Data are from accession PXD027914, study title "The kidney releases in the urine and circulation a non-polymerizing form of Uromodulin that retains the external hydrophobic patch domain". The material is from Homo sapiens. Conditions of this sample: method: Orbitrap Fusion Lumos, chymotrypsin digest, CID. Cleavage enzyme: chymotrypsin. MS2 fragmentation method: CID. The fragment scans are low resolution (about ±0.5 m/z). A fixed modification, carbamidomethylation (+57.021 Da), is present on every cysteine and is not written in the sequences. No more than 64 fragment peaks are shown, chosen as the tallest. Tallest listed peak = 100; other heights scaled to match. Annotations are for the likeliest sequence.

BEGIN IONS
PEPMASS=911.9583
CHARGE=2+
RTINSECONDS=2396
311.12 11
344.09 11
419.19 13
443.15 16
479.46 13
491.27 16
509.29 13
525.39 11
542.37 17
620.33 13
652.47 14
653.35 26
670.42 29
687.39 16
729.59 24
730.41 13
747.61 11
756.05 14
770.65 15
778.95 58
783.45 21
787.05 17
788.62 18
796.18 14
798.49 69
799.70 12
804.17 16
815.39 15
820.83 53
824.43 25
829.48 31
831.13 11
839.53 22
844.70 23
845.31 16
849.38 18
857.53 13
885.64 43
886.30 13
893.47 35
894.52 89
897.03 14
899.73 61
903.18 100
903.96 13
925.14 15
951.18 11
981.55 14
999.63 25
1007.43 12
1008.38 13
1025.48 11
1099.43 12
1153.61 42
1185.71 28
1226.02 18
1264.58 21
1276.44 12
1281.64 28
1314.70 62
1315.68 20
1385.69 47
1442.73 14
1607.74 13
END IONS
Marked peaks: y5 509.29, y7 824.43, y9 1025.48, y10 1153.61, y11 1281.64, y14 1607.74, b5 542.37, b6 670.42, b7 798.49, b8 885.64, b9 999.63, b10 1185.71, b11 1314.70, b12 1385.69, b13 1442.73, b14^2+ 778.95, b15^2+ 829.48, y5-H2O 491.27, y6-H2O 620.33, y9-H2O 1007.43, y11-NH3 1264.58, b5-NH3 525.39, b6-H2O 652.47, b6-NH3 653.35, b9-H2O 981.55, prec-H2O^2+ 903.18, b11 M+1 1315.68
Leading candidate: SKLNVQKSNWEAGNTF
Estimated confidence: 0.99
Modifications: none; Monoisotopic mass: 1821.9010 Da; Mass error: +0.6 ppm; Backbone bonds with an ion: 12 of 15